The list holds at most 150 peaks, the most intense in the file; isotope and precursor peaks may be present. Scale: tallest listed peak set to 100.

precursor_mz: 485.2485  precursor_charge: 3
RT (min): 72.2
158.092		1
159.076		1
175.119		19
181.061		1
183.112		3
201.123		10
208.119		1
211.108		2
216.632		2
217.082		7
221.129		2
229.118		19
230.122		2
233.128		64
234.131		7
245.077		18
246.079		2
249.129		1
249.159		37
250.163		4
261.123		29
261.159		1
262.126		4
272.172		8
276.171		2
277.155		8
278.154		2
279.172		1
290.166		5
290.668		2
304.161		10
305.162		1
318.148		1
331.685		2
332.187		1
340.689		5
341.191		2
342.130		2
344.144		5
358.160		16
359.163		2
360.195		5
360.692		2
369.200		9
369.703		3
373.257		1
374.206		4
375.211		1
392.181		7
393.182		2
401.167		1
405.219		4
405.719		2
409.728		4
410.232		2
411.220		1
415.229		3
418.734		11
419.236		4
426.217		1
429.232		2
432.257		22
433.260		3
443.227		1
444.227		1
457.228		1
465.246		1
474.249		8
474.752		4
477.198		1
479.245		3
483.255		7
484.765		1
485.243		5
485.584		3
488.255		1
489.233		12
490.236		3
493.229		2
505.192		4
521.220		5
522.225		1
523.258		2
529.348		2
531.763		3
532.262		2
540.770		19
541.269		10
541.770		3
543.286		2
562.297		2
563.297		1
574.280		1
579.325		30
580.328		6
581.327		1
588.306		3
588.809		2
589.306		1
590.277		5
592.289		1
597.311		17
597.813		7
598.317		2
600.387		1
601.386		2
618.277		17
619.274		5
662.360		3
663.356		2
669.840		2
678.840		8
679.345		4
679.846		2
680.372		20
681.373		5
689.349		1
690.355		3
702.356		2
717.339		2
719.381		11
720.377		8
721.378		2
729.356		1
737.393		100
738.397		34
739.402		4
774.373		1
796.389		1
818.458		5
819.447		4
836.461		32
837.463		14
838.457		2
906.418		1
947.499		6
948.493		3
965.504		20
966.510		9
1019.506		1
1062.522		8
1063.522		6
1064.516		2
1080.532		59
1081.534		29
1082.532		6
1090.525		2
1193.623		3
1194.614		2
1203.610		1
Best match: PYIDEVGTFKER, 99%
Modifications: none
Monoisotopic mass: 1452.7249 Da
Error: -0.8 ppm
Bond coverage: 11 of 11
Organism: Mus musculus
Neutral mass: 1452.724 Da
Peak annotations:
158.092 → y1-NH3
159.076 → int(GT)
175.119 → y1
201.123 → int(ID-CO)
208.119 → y3-NH3 2+
216.632 → y3 2+
217.082 → int(DE-CO)
229.118 → int(ID)
230.122 → int(ID) 13C
233.128 → a2
234.131 → a2 13C
245.077 → int(DE)
246.079 → int(DE) 13C
249.159 → int(YI-CO)
250.163 → int(YI-CO) 13C
261.123 → b2
262.126 → b2 13C
276.171 → int(FK)
277.155 → int(YI)
290.166 → y4 2+
290.668 → y4 2+ 13C
304.161 → y2
305.162 → y2 13C
331.685 → y5-H2O 2+
332.187 → y5-H2O 2+ 13C
340.689 → y5 2+
341.191 → y5 2+ 13C
344.144 → int(DEV)
358.160 → int(IDE)
359.163 → int(IDE) 13C
360.195 → y6-H2O 2+
369.200 → y6 2+
369.703 → y6 2+ 13C
374.206 → b3
375.211 → b3 13C
392.181 → int(YID)
393.182 → int(YID) 13C
401.167 → int(DEVG)
409.728 → y7-H2O 2+
410.232 → y7-H2O 2+ 13C
415.229 → y3-NH3
418.734 → y7 2+
419.236 → y7 2+ 13C
432.257 → y3
433.260 → y3 13C
457.228 → int(IDEV)
474.249 → y8-H2O 2+
474.752 → y8-H2O 2+ 13C
479.245 → prec-H2O 3+
483.255 → y8 2+
489.233 → b4
490.236 → b4 13C
521.220 → int(YIDE)
522.225 → int(YIDE) 13C
531.763 → y9-H2O 2+
532.262 → y9-H2O 2+ 13C
540.770 → y9 2+
541.269 → y9 2+ 13C
541.770 → y9 2+ 13C2
562.297 → y4-NH3
563.297 → y4-NH3 13C
579.325 → y4
580.328 → y4 13C
581.327 → y4 13C2
588.306 → y10-H2O 2+
588.809 → y10-H2O 2+ 13C
589.306 → y10-H2O 2+ 13C2
590.277 → a5
597.311 → y10 2+
597.813 → y10 2+ 13C
598.317 → y10 2+ 13C2
618.277 → b5
662.360 → y5-H2O
669.840 → y11-H2O 2+
678.840 → y11 2+
679.345 → y11 2+ 13C
679.846 → y11 2+ 13C2
680.372 → y5
681.373 → y5 13C
689.349 → a6
717.339 → b6
719.381 → y6-H2O
720.377 → y6-H2O 13C
721.378 → y6-H2O 13C2
737.393 → y6
738.397 → y6 13C
739.402 → y6 13C2
774.373 → b7
818.458 → y7-H2O
836.461 → y7
837.463 → y7 13C
947.499 → y8-H2O
965.504 → y8
966.510 → y8 13C
1062.522 → y9-H2O
1063.522 → y9-H2O 13C
1080.532 → y9
1081.534 → y9 13C
1082.532 → y9 13C2
1193.623 → y10

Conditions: Organism(s): Mus musculus. Protease for the digest: trypsin. Measured on Orbitrap Exploris 480 (HCD).